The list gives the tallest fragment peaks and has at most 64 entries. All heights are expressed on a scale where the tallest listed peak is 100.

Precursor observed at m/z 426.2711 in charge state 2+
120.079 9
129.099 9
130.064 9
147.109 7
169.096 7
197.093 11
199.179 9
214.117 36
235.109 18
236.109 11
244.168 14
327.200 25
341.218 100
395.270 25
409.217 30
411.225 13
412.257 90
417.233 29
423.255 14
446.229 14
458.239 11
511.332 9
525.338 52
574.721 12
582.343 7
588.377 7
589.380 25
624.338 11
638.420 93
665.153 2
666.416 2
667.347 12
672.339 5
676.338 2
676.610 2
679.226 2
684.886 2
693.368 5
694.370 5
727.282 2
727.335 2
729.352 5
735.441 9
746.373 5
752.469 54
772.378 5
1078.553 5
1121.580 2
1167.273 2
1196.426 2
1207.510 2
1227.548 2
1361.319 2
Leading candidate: VNLLAPPK (prob. 0.99)
Mods: none
Precursor mass error: +0.0 ppm
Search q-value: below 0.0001
Precursor neutral mass: 850.528 Da
Order not fixed by the main ion series: P7-K8
Peak annotations: y2 +PK 244.168 | y3 +P 341.218 | y4 +A 412.257 | y5 +L 525.338 | y6 +L 638.420 | y7 +N 752.469 | b2 +VN 214.117 | b3 +L 327.200 | b5 +LA 511.332 | y7-NH3 735.441 | b2-NH3 197.093 | b4-NH3 423.255 | internal AP 169.096

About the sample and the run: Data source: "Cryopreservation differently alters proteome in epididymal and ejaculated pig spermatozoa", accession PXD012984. Taxonomy: Sus scrofa domesticus. The sample: material: spermatozoa. Cleavage enzyme: trypsin. Data acquired on TripleTOF 5600.